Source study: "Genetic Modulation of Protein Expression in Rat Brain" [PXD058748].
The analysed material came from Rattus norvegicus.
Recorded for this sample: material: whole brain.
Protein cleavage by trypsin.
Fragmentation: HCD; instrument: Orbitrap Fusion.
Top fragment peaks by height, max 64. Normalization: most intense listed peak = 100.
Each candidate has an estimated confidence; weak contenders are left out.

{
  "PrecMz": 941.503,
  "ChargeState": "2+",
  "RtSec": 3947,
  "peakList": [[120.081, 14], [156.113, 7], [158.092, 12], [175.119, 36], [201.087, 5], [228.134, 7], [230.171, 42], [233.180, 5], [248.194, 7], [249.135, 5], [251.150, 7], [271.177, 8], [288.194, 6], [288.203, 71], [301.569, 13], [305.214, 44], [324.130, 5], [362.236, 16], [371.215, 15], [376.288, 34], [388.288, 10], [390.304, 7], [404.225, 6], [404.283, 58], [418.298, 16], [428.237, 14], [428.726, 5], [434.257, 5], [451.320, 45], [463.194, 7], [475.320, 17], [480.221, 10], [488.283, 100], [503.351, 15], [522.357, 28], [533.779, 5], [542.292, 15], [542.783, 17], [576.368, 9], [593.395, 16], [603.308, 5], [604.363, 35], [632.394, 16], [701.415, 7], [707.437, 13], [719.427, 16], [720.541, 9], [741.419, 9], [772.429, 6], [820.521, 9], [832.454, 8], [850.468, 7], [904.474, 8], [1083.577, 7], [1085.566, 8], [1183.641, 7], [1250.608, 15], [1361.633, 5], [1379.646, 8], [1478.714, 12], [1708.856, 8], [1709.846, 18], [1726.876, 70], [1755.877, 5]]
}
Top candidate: (tmtpro)-VVESMQSTLDAEIR (99%)
PTMs: a TMTpro tag on the N-terminus; Formula: C73[13C]7H137N19[15N]2O28S; Calculated mass: 1880.9838 Da; Residues the ladder does not order: S7-L9, A11-E12
Identified fragments: 158.09: y1-NH3, 175.12: y1, 201.09: internal AE, 271.18: y2-NH3, 288.20: y2, 305.21: tag ion, 376.29: a1, 404.28: b1, 488.28: y4, 503.35: b2, 603.31: y5, 632.39: b3, 701.42: b4-H2O, 719.43: b4, 832.45: b5-H2O, 850.47: b5, 904.47: y8, 1250.61: y11, 1361.63: y12-H2O, 1379.65: y12, 1478.71: y13